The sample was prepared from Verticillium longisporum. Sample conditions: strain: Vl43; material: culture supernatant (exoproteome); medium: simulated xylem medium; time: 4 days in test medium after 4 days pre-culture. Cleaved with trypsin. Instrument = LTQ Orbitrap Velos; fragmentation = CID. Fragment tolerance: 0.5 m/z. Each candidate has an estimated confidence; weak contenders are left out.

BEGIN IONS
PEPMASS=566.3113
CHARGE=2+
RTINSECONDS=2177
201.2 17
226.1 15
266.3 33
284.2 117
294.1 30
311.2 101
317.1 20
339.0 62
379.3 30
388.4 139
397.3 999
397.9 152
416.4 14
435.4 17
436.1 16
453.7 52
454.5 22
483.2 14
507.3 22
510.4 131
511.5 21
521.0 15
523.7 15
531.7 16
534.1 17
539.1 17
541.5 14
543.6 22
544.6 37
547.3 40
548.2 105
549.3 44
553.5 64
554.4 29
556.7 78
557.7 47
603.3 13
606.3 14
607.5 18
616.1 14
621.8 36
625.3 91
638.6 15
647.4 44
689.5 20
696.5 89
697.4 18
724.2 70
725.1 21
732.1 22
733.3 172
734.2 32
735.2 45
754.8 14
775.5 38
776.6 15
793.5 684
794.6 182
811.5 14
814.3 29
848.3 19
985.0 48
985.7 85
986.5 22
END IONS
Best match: (-17.03)-QNIPADIIHK
Assignment confidence: 0.99
Mods: cyclisation to pyroglutamate on the N-terminus
Share of listed intensity explained: 64%
Cleavages seen: 7 of 9
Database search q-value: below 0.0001
Marked peaks:
mz,ion
266.3,y2-H2O
284.2,y2
311.2,a3
339.0,b3
379.3,y3-H2O
388.4,y7-H2O 2+
397.3,y3
507.3,b5
510.4,y4
511.5,y4 M+1
625.3,y5
696.5,y6
697.4,y6 M+1
775.5,y7-H2O
776.6,y7-H2O M+1
793.5,y7
794.6,y7 M+1
985.7,b9
986.5,b9 M+1